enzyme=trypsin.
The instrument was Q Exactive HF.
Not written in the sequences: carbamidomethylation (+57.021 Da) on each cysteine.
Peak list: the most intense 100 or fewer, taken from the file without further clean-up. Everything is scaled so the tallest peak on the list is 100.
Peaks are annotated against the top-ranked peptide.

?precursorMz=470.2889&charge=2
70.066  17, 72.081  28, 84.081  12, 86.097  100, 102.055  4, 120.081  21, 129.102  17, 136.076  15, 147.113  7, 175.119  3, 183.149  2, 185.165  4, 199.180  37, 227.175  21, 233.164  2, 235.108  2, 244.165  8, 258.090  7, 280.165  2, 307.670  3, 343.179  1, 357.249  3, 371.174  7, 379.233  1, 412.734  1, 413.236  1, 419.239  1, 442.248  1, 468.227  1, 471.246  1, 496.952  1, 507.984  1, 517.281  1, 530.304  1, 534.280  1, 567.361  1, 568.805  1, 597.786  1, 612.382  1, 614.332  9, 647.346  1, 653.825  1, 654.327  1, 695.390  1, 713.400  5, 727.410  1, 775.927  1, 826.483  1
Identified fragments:
mz,ion
147.113,y1
244.165,y2
357.249,y3
517.281,y4
614.332,y5
307.670,y5^2
713.400,y6
826.483,y7
227.175,b2
129.102,y1-H2O
199.180,a2
258.090,internal PC
371.174,internal PCI
468.227,internal PCIP
70.066,immonium P
72.081,immonium V
84.081,immonium K-NH3
86.097,immonium L/I
Sequence: LIVPCIPK (prob. 99%)
Calculated mass: 938.5623 Da | Share of listed intensity explained: 81% | Backbone bonds with an ion: 7 of 7 | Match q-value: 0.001 | Observed mass: 938.563 Da